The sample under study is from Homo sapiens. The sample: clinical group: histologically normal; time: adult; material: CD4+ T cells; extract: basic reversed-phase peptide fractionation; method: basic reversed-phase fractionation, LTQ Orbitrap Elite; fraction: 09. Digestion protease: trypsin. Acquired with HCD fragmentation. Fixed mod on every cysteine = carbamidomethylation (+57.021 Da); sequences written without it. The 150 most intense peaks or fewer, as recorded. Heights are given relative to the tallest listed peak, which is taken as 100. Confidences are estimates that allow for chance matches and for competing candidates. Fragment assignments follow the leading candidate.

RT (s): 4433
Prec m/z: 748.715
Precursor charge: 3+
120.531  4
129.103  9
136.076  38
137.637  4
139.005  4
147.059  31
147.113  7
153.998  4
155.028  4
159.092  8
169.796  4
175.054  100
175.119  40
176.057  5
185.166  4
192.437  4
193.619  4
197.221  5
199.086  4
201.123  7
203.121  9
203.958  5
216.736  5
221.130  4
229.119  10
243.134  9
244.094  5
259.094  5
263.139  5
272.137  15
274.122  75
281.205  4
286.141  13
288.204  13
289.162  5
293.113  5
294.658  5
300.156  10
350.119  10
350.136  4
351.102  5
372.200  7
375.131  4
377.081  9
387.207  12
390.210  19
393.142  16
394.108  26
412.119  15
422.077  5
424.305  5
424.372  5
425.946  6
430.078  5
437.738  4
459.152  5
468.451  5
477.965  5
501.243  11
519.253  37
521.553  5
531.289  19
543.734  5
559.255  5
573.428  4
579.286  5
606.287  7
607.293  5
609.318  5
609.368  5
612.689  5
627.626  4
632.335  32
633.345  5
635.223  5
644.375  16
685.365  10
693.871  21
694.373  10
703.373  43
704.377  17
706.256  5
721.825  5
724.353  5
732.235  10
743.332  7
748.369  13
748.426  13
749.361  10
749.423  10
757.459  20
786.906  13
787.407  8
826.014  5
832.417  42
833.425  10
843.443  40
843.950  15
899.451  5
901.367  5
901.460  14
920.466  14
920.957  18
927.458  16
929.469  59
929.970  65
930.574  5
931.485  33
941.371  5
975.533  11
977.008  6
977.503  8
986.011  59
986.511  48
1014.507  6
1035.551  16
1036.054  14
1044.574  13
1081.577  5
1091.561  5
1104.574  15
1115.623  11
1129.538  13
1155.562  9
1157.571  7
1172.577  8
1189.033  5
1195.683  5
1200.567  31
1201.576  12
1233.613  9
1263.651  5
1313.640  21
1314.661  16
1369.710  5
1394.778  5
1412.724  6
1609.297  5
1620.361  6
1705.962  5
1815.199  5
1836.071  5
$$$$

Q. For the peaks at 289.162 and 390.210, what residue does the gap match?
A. The residue mass of threonine (T) is 101.048, which matches the gap of 101.048.

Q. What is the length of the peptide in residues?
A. It contains 20 residues.

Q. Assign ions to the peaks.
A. 175.119 y1, 289.162 y2, 390.210 y3, 519.253 y4, 632.335 y5, 703.373 y6, 832.417 y7, 931.485 y8, 1044.574 y9, 693.871 y12²⁺, 786.906 y14²⁺, 843.443 y15²⁺, 929.469 y17²⁺, 986.011 y18²⁺, 1035.551 y19²⁺, 175.054 b1, 274.122 b2, 387.207 b3, 559.255 b5, 1014.507 b9, 1129.538 b10, 1200.567 b11, 1412.724 b13, 272.137 y2-NH3, 372.200 y3-H2O, 501.243 y4-H2O, 685.365 y6-H2O, 1369.710 y12-NH3, 920.466 y17-H2O²⁺, 920.957 y17-NH3²⁺, 977.008 y18-H2O²⁺, 977.503 y18-NH3²⁺, 147.059 a1, 986.511 a9, 1172.577 a11, 201.123 int(DI-CO), 229.119 int(DI), 243.134 int(LE), 286.141 int(LGD), 300.156 int(DIA), 176.057 b1 iso1, 694.373 y12²⁺ iso1, 704.377 y6 iso1, 787.407 y14²⁺ iso1, 833.425 y7 iso1, 843.950 y15²⁺ iso1, 929.970 y17²⁺ iso1, 1036.054 y19²⁺ iso1, 1201.576 b11 iso1

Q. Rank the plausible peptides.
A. (carb)-MVLGDIADRDAIVEALETNR (very strong, 99%)

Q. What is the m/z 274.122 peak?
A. m/z 274.122 corresponds to b2, i.e. the first 2 residues (MV), charge 1+.

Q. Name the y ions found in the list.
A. y1, y2, y3, y4, y5, y6, y7, y8, y9, y12, y14, y15, y17, y18 and y19.

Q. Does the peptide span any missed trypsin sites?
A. Count: 1. Location: after R9.

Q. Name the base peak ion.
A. The ion at m/z 175.054 is b1, corresponding to the first residue (M), charge 1+.